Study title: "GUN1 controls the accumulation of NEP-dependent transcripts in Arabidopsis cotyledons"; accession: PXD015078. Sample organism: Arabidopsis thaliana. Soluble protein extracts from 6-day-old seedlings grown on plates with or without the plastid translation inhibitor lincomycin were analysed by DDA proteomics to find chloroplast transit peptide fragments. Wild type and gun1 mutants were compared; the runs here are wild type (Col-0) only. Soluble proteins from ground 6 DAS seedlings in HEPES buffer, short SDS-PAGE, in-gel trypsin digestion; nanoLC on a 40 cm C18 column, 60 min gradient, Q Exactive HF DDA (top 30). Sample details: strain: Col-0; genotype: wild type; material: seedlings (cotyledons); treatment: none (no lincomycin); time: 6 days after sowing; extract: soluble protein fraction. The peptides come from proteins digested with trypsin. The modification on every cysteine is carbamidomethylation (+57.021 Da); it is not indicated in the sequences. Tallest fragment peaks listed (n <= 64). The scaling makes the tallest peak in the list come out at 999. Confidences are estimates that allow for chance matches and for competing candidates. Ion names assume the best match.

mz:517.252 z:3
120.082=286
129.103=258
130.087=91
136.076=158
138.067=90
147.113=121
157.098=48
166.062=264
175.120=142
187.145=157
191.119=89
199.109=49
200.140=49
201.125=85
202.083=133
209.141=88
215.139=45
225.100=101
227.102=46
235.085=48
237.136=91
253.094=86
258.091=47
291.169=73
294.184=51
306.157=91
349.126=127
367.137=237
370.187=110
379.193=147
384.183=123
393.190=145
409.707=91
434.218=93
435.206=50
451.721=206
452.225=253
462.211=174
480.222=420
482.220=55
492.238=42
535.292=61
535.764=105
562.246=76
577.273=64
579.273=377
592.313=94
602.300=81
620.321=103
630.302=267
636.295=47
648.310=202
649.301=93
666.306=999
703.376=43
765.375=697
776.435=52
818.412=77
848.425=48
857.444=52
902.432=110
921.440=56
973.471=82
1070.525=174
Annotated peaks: 120.082: imm(F), 138.067: a1, 166.062: b1, 175.120: y1, 202.083: int. SN, 209.141: int. HV-CO, 225.100: a2, 235.085: b2-H2O, 237.136: int. HV, 253.094: b2, 258.091: int. PC, 306.157: int. PAH, 349.126: b3-H2O, 367.137: b3, 384.183: b7-H2O++, 393.190: b7++, 451.721: y7++, 452.225: a4, 462.211: b4-H2O, 480.222: b4, 482.220: y3, 535.764: y9++, 562.246: y4-NH3, 577.273: b5, 579.273: y4, 592.313: y10++, 620.321: a6, 630.302: b6-H2O, 648.310: b6, 666.306: y5, 765.375: y6, 902.432: y7, 973.471: y8, 1070.525: y9
Rank 1: (fo)-HSNIPAHVSPCFR (70%); else HS(fo)NIPAHVSPCFR (15%)
The peaks do not settle the modification site.
Observed mass: 1548.734 Da